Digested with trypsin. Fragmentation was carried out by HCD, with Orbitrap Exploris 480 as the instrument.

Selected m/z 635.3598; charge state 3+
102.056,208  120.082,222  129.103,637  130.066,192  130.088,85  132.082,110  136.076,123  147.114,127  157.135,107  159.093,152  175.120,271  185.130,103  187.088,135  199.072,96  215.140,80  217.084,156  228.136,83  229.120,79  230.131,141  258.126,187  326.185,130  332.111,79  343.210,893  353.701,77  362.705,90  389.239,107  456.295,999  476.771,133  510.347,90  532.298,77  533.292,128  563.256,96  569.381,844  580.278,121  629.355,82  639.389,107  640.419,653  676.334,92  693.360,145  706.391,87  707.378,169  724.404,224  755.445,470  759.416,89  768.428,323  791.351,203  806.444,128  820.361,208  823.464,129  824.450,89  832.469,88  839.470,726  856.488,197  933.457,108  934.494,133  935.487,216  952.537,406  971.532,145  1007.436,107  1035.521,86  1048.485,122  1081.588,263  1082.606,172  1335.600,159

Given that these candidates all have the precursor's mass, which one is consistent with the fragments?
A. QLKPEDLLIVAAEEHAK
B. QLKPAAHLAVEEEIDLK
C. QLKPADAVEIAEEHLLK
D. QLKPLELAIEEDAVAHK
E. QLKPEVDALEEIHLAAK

C

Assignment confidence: 99%
What each peak is:
ion	m/z
imm E	102.056
y1-H2O	129.103
y1-NH3	130.088
y1	147.114
b7-H2O^2	353.701
b7^2	362.705
y8^2	476.771
y4	510.347
y9-H2O^2	532.298
b10^2	533.292
precursor-H2O^3	629.355
y5	639.389
b7-H2O	706.391
b7-NH3	707.378
b7	724.404
y6	768.428
b8-NH3	806.444
b8	823.464
y7	839.470
b9-H2O	934.494
b9-NH3	935.487
y8	952.537
y9	1081.588
Probably co-isolated: AWKFGDDIDTDAIIPAR, 3+, precursor 635.33. Ions: y1 175.120, b2 258.126, y3 343.210, y4 456.295, y5 569.381, y6 640.419, y7 755.445, y8 856.488, b8 933.457, b9 1048.485, b12 1335.600